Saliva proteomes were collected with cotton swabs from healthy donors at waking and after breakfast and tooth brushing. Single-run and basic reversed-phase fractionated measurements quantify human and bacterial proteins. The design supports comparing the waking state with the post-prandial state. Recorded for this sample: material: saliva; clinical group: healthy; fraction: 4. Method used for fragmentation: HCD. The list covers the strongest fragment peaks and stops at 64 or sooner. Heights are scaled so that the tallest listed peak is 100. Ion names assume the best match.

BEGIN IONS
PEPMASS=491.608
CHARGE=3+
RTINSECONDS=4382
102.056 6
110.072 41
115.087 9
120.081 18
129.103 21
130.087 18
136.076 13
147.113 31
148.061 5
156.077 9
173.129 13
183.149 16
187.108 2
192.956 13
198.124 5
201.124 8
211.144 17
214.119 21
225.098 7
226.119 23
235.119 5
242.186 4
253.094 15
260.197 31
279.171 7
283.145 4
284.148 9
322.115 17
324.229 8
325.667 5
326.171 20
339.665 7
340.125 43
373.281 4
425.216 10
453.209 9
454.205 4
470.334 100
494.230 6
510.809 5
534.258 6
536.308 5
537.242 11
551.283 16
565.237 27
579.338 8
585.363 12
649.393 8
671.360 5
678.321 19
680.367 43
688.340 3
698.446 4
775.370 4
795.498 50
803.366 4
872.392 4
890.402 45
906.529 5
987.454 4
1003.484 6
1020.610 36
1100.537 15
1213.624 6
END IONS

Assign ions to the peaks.
147.113,y1 +K
260.197,y2 +L
373.281,y3 +L
470.334,y4 +P
585.363,y5 +D
698.446,y6 +I
795.498,y7 +P
1020.610,y9 +PQ
510.809,y9(2+)
579.338,y10(2+) +H
680.367,y12(2+) +SD
201.124,b2 +IS
453.209,b4 +DH
678.321,b6 +PQ
339.665,b6(2+)
775.370,b7 +P
1003.484,b9 +ID
1100.537,b10 +P
1213.624,b11 +L
129.103,y1-18
130.087,y1-17
242.186,y2-18
906.529,y8-17
671.360,y12-18(2+)
173.129,a2
425.216,a4
183.149,internal PI-28
198.124,internal PQ-28
211.144,internal PI
225.098,internal DH-28
226.119,internal PQ
235.119,internal HP
253.094,internal DH
322.115,internal SDH-18
324.229,internal PLL
326.171,internal PID
340.125,internal SDH
536.308,internal PIDPL
551.283,internal PQPID
649.393,internal PIDPLL
110.072,immonium H

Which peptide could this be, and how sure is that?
{"ISDHPQPIDPLLK": "99%"}